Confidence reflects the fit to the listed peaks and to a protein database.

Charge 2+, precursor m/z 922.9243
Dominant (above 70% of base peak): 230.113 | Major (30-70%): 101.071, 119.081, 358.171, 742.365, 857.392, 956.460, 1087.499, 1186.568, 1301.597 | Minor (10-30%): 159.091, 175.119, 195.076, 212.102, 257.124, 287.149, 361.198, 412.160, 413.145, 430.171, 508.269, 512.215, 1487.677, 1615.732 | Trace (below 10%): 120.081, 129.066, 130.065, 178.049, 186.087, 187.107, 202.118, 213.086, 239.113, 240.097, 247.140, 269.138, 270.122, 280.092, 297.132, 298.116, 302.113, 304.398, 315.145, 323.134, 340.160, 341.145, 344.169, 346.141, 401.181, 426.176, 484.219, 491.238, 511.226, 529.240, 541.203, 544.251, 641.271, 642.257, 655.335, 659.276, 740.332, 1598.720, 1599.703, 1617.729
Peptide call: TQQWDVMVDSFFWR (secure)
Elemental formula: C86H117N21O23S | Calculated mass: 1843.8352 Da | Explained intensity: 75% | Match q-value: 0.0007
Identified fragments: {"101.071": "imm(Q)", "120.081": "imm(F)", "159.091": "imm(W)", "175.119": "y1", "202.118": "a2", "212.102": "b2-H2O", "213.086": "b2-NH3", "230.113": "b2", "257.124": "internal-QQ", "287.149": "internal-QW-CO", "302.113": "internal-WD", "315.145": "internal-QW", "340.160": "b3-H2O", "341.145": "b3-NH3", "344.169": "y2-NH3", "346.141": "internal-DVM", "358.171": "b3", "361.198": "y2", "401.181": "internal-WDV", "430.171": "internal-QWD", "491.238": "y3-NH3", "508.269": "y3", "529.240": "internal-QWDV", "544.251": "b4", "641.271": "b5-H2O", "642.257": "b5-NH3", "655.335": "y4", "659.276": "b5", "740.332": "b6-H2O", "742.365": "y5", "857.392": "y6", "956.460": "y7", "1087.499": "y8", "1186.568": "y9", "1301.597": "y10", "1487.677": "y11", "1598.720": "y12-NH3", "1615.732": "y12"}

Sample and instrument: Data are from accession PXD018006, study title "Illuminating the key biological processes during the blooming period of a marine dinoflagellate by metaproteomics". The origin of the sample is Prorocentrum donghaiense. Conditions of this sample: material: cells (field phytoplankton); setting: coastal sea, dinoflagellate bloom area; extract: tryptic peptides, high-pH reversed-phase fraction. The enzyme used for digestion was trypsin. For these measurements the instrument was Q Exactive HF and fragmentation was done by HCD.